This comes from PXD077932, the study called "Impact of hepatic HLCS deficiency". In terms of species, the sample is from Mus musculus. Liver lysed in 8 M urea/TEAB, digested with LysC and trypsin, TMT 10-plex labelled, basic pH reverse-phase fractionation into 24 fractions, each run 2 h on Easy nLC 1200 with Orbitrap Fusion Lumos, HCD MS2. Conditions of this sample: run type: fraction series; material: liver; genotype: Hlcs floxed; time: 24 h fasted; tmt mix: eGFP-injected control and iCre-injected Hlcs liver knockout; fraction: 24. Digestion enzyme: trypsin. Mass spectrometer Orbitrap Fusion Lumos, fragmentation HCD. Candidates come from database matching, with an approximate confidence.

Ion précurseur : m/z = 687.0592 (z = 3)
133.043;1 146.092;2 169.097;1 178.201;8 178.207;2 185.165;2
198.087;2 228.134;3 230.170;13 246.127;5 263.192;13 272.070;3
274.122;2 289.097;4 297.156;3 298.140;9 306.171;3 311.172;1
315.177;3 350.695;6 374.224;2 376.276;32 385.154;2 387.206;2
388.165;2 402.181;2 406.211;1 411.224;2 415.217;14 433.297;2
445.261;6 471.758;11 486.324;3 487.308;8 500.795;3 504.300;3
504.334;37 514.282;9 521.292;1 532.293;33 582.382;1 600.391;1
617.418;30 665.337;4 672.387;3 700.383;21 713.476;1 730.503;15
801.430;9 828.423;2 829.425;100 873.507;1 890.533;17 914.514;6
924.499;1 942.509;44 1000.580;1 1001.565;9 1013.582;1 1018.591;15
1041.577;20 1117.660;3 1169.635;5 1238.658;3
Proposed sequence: [TMT6plex]-GSASPAELVQC[Carbamidomethyl]LLQK[TMT6plex] (99%)
Modifications: a TMT 6/10/11-plex tag on the N-terminus, carbamidomethylation on C11 and a TMT 6/10/11-plex tag on K15 | Formula: C84[13C]8H157N21[15N]2O27S | Calculated monoisotopic mass: 2058.1549 Da | Backbone bonds with an ion: 12 of 14 | Observed mass: 2058.156 Da | Termini: one end was not made by the enzyme | Order not shown by the fragments: G1-S2, P5-A6
Peak labels:
376.28 → y1
504.33 → y2
617.42 → y3
730.50 → y4
890.53 → y5
1018.59 → y6
1117.66 → y7
374.22 → b2
445.26 → b3
532.29 → b4
700.38 → b6
829.43 → b7
942.51 → b8
1041.58 → b9
1169.64 → b10
486.32 → y2-H2O
487.31 → y2-NH3
600.39 → y3-NH3
713.48 → y4-NH3
873.51 → y5-NH3
1001.57 → y6-NH3
514.28 → b4-H2O
924.50 → b8-H2O
504.30 → a4
672.39 → a6
801.43 → a7
914.51 → a8
1013.58 → a9
169.10 → PA internal
228.13 → VQ internal
246.13 → C[Carbamidomethyl]L-CO internal
274.12 → C[Carbamidomethyl]L internal
289.10 → QC[Carbamidomethyl] internal
298.14 → PAE internal
387.21 → C[Carbamidomethyl]LL internal
388.17 → VQC[Carbamidomethyl] internal
402.18 → QC[Carbamidomethyl]L internal
411.22 → PAEL internal
133.04 → imm. C(cam)
230.17 → intact tag